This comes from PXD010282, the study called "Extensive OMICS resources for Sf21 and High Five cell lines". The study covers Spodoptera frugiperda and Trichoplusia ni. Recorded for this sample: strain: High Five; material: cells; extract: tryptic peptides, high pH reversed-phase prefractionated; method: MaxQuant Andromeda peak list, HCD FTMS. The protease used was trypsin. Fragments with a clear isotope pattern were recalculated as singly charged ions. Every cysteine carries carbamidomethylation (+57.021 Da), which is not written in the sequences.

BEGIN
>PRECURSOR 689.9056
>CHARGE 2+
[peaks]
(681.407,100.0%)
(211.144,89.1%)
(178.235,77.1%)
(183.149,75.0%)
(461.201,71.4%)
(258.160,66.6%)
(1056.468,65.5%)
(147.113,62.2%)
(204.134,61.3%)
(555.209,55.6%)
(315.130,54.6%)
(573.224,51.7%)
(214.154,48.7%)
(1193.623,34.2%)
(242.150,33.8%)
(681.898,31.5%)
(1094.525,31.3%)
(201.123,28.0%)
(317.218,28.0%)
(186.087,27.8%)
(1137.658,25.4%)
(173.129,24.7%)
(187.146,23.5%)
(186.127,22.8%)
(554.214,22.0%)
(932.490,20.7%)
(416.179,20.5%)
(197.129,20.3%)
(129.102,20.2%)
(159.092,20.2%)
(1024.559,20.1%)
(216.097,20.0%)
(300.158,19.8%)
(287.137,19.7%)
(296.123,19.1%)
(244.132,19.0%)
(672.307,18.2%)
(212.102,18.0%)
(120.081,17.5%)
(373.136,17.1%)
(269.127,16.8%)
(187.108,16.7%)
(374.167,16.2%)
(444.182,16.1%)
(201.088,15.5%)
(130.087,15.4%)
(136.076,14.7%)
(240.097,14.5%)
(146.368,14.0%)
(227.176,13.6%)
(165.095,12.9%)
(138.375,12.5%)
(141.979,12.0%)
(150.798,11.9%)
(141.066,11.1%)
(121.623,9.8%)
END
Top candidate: QLLSEHLAGILGK, 0.90
PTMs: none
Calculated monoisotopic mass: 1377.7980 Da
Explained intensity: 19%
Organism: Trichoplusia ni
Precursor neutral mass: 1377.797 Da
Residues whose order the peaks leave open: Q1-L2, L3-I10
Marked peaks:
129.10  y1-H2O
130.09  y1-NH3
147.11  y1
187.11  y2-NH3
204.13  y2
214.15  a2
242.15  b2
317.22  y3
932.49  b9-NH3
1137.66  y11